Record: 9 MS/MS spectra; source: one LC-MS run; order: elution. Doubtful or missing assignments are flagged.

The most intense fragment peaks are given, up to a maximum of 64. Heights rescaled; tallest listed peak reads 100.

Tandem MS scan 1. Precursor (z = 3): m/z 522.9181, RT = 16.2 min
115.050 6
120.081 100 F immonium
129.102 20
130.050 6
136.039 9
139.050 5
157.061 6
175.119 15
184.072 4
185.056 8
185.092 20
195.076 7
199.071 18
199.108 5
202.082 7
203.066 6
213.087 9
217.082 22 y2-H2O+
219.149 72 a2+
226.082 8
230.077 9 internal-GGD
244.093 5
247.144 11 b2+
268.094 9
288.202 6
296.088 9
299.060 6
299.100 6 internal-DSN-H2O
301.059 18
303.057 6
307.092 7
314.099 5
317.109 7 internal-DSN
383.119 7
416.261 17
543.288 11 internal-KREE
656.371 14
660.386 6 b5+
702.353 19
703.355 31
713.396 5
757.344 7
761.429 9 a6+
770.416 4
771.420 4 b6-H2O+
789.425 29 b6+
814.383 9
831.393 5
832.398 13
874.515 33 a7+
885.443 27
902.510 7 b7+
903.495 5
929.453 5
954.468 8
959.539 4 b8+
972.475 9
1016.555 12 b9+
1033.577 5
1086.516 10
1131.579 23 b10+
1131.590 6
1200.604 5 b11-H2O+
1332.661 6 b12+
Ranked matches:
1. FVKREEIGGDSNES | 99%
Error: +0.2 ppm
Source protein: Large ribosomal subunit protein uL16 (rplP, A0A0B6ABA7)
Observed mass: 1565.732 Da
Order not fixed by the main ion series: F1-V2, K3-E5, S11-N12, E13-S14

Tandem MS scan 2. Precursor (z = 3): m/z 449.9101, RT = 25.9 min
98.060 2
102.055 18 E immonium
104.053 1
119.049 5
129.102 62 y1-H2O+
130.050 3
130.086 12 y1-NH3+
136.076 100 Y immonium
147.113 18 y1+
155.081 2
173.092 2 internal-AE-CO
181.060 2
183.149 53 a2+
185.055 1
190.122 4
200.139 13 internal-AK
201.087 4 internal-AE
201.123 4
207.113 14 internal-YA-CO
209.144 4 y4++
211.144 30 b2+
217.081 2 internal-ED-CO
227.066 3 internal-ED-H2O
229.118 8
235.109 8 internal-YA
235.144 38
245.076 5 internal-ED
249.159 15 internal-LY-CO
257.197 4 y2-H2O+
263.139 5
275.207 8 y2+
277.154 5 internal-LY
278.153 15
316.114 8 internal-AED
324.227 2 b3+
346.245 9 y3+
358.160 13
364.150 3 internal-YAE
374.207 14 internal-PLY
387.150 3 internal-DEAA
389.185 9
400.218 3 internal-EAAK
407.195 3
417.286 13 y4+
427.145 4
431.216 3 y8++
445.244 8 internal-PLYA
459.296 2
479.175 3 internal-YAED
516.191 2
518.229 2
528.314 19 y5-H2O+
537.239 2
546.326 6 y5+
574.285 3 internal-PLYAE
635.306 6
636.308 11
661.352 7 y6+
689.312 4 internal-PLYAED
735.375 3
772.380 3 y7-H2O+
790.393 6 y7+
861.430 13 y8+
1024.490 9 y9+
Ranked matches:
1. LPLYAEDEAAKK | 99%
Error: +0.2 ppm
Source protein: Valine--tRNA ligase (valS, A0A0B6APW8)
Observed mass: 1346.708 Da
Order not fixed by the main ion series: L1-P2

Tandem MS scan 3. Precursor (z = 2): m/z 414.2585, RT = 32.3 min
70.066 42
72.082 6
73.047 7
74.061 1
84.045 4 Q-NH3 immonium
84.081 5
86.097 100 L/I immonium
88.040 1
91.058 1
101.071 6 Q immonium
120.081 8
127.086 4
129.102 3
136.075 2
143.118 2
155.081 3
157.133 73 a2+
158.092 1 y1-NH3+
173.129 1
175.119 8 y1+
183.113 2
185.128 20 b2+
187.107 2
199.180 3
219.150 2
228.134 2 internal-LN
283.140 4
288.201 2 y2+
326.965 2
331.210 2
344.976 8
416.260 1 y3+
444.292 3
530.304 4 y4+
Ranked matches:
1. ALLNQIR | 95%
Error: -0.0 ppm
Source protein: Cobyric acid synthase (cobQ, A0A0B6AM05)
Observed mass: 826.502 Da
Order not fixed by the main ion series: A1-L2

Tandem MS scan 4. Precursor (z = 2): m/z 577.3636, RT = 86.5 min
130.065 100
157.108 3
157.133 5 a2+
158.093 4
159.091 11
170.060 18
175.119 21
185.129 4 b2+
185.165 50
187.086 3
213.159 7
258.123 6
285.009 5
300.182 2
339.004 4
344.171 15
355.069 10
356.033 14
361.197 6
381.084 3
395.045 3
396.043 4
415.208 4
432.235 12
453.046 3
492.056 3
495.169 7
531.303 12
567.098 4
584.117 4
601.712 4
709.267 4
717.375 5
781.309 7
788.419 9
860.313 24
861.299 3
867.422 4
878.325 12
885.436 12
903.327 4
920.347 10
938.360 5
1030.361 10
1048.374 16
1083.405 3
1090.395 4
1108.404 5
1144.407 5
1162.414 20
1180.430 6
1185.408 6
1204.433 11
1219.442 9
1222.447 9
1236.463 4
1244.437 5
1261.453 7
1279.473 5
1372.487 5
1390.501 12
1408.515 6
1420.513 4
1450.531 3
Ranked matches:
1. ALVSPLIELAK | 35%
2. PLIETIKAIR | 25%
Observed mass: 1152.713 Da

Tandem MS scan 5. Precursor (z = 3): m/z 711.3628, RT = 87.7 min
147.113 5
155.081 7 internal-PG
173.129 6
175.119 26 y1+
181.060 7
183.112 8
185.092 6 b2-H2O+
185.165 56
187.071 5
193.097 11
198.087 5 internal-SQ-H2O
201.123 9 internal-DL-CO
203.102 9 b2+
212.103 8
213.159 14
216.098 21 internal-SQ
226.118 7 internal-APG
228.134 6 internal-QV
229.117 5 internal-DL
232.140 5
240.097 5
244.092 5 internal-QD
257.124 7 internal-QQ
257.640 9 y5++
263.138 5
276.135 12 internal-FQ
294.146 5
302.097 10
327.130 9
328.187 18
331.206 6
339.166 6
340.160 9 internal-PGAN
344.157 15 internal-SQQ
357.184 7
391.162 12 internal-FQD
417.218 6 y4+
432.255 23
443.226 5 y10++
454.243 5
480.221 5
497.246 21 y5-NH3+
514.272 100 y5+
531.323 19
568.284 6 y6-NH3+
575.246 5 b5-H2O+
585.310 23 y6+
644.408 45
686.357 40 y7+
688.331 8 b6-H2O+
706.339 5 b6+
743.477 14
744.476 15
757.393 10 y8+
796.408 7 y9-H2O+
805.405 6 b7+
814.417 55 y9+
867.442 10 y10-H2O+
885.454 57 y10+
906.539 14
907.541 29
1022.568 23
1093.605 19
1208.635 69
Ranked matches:
1. TTFQDLVSQQVAGATAPGANR | 99%
Error: +0.4 ppm
Source protein: Flagellar basal-body rod protein FlgF (flgF, A0A0B6AS33)
Observed mass: 2131.067 Da
Order not fixed by the main ion series: F3-L6, S8-V11, G18-N20
Likely co-fragmented peptide: VIDADYVLVTVGR/2 at m/z 710.40, with 213.159 b2+; 232.140 y2+; 328.187 b3+; 331.206 y3+; 432.255 y4+; 531.323 y5+; 644.408 y6+; 743.477 y7+; 906.539 y8+

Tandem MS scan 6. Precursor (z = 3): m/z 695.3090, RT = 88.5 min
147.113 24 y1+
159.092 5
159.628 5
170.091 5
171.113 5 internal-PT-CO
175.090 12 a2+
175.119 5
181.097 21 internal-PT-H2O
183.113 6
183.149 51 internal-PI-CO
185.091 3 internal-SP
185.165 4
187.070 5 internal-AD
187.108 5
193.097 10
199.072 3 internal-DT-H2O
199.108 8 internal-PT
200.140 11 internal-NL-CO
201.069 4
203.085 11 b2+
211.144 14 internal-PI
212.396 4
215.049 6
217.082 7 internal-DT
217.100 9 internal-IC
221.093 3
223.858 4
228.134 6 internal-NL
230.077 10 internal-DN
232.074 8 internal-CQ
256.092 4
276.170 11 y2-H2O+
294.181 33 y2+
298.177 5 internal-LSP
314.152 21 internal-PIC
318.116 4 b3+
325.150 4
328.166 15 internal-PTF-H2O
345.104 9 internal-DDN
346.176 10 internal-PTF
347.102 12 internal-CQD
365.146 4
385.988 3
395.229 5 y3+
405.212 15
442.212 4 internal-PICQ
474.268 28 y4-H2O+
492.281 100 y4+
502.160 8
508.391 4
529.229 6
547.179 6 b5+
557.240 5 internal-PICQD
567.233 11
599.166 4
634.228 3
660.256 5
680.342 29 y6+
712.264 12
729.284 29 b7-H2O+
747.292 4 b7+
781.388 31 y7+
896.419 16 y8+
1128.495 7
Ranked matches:
1. MADDNLSPICQDTGMPTFK | 99%
Error: -0.4 ppm
Source protein: Fumarate hydratase class I (BG04_2678, A0A0B6ASM6)
Observed mass: 2082.905 Da
Order not fixed by the main ion series: M1-A2, D4-N5, L6-S7, P8-Q11, G14-M15

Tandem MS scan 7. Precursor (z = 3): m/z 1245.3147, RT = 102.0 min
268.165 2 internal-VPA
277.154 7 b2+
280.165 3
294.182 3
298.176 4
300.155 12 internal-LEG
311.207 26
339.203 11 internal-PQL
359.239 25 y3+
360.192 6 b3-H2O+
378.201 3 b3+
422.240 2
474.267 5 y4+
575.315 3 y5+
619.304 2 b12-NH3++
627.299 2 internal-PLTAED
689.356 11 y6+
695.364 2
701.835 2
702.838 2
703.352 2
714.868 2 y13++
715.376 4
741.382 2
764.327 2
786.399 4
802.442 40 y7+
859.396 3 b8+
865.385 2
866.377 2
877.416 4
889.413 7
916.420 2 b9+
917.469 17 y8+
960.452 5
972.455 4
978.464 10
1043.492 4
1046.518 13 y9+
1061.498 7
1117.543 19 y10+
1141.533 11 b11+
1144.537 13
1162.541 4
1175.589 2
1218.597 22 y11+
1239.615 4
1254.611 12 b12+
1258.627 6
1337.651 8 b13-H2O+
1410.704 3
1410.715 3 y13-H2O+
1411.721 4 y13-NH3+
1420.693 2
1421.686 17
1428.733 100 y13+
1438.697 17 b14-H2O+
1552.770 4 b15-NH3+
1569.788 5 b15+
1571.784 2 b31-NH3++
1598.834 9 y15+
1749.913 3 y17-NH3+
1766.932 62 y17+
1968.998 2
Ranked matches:
1. YLTAGESHGPQLTTILEGVPAGLPLTAEDINTDLAR | 99%
Error: +0.3 ppm
Source protein: Chorismate synthase (aroC, A0A0B6AI76)
Observed mass: 3732.922 Da
Order not fixed by the main ion series: Y1-L2, A4-H8, P10-Q11, T13-I15, L16-V19, P20-A21, G22-L23, P24-L25, L34-R36

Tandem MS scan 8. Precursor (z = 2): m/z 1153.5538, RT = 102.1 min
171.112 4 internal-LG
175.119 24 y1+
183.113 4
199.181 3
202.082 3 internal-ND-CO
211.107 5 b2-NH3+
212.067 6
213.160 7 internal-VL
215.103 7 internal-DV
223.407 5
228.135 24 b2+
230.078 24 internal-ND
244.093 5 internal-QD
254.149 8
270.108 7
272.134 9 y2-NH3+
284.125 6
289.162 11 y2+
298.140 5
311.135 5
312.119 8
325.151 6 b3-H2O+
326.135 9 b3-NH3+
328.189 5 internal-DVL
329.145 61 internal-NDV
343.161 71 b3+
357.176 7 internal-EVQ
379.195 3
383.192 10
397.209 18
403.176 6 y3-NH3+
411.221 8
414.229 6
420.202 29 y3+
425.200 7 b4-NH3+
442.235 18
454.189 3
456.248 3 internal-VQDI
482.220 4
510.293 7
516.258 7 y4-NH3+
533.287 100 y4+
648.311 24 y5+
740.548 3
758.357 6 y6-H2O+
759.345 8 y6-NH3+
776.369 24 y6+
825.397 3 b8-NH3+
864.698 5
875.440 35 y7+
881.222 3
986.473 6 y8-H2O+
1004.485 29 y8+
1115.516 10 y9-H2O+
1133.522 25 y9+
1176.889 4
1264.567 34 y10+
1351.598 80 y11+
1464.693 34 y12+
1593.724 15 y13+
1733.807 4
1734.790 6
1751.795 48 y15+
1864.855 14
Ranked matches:
1. INDVLGTELSMEEVQDIMNR | 99%
Error: +0.0 ppm
Source protein: Phenylalanine--tRNA ligase beta subunit (pheT, A0A0B6B011)
Observed mass: 2305.093 Da
Order not fixed by the main ion series: I1-N2, V4-L5, G6-T7

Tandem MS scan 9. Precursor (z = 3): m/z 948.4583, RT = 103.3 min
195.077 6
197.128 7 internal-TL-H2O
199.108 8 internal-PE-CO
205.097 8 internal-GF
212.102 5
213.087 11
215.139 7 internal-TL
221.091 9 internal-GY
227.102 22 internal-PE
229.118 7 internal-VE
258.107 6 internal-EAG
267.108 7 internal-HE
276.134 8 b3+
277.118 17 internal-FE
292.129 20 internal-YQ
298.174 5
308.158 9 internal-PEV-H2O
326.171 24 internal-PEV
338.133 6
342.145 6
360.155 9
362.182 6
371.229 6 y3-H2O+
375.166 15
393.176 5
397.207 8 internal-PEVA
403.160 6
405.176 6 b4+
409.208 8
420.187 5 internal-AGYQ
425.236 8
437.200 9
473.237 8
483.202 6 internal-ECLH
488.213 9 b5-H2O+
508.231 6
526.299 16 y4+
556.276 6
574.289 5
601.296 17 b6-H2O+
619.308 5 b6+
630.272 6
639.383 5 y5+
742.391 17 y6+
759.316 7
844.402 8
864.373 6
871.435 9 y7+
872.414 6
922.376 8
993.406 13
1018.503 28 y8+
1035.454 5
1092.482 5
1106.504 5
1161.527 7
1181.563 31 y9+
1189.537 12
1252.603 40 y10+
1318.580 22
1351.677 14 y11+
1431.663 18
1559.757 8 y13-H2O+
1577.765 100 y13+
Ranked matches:
1. AGFETLVEAGYQPEVAYFECLHELK | 99%
Error: +0.2 ppm
Source protein: Ketol-acid reductoisomerase (NADP(+)) (ilvC, A0A0B6AX74)
Observed mass: 2842.353 Da
Order not fixed by the main ion series: A1-F3, T5-L6, V7-Q12, P13-E14, H22-K25

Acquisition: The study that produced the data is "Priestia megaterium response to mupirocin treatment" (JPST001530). Sampled organism(s): Priestia megaterium NBRC 15308 = ATCC 14581. Proteomic analysis of Priestia megaterium cells on a Q Exactive mass spectrometer. The sample: strain: NBRC 15308 (ATCC 14581). Peptides were produced with trypsin as the protease. Measurements were performed with Q Exactive as the instrument.